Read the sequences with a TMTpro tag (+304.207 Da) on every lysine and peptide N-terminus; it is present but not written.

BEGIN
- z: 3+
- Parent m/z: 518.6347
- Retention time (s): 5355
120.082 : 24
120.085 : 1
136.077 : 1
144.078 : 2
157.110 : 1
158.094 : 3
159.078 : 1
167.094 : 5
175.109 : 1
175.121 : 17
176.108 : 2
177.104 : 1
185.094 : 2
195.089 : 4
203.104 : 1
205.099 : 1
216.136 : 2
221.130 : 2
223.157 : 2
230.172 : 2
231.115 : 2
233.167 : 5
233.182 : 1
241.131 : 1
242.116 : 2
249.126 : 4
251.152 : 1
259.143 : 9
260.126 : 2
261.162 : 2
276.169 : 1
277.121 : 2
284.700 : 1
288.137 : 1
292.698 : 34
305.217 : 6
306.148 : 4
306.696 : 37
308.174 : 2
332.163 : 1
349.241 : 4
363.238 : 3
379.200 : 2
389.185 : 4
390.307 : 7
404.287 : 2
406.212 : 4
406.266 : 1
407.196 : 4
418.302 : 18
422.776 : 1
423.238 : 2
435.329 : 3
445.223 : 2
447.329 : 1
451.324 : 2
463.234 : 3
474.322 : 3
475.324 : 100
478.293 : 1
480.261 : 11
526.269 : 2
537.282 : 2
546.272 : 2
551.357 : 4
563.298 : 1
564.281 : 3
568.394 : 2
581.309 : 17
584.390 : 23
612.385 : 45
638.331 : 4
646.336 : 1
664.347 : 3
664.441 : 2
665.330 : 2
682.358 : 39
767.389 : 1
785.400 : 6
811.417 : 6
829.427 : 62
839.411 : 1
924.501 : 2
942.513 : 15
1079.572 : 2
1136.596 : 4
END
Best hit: LGHIFTTGFTR (0.99)
Molecular formula: C66[13C]7H113N17[15N]2O18 | Bonds covered: 10 of 10 | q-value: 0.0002
Peak labels:
120.082: imm F
157.110: y1-H2O+
158.094: y1-NH3+
159.078: int(TG)
167.094: int(GH-CO)
175.109: int(TT-CO)
175.121: y1+
177.104: int(GF-CO)
185.094: int(TT-H2O)
195.089: int(GH)
203.104: int(TT)
205.099: int(GF)
221.130: int(FT-CO)
223.157: int(HI-CO)
231.115: int(FT-H2O)
233.167: int(IF-CO)
242.116: int(TTG-H2O)
249.126: int(FT)
251.152: int(HI)
259.143: y2-NH3+
260.126: int(TTG)
261.162: int(IF)
276.169: y2+
288.137: int(TGF-H2O)
305.217: tag ion
306.148: int(TGF)
306.696: b3++
308.174: int(GHI)
363.238: b4++
390.307: a1+
406.212: y3-NH3+
407.196: int(FTTG)
418.302: b1+
423.238: y3+
447.329: a2+
463.234: y4-NH3+
475.324: b2+
478.293: b6-H2O++
480.261: y4+
563.298: y5-H2O+
564.281: y5-NH3+
581.309: y5+
584.390: a3+
612.385: b3+
664.347: y6-H2O+
665.330: y6-NH3+
682.358: y6+
811.417: y7-H2O+
829.427: y7+
924.501: y8-H2O+
942.513: y8+
1079.572: y9+
1136.596: y10+

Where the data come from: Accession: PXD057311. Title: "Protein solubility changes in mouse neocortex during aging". Sample organism: Mus musculus. Conditions of this sample: run type: fraction series; material: neocortex; fraction: basic pH fraction 42. Protein digestion was performed with trypsin. The spectra come from Orbitrap Exploris 480, and fragmentation was by HCD.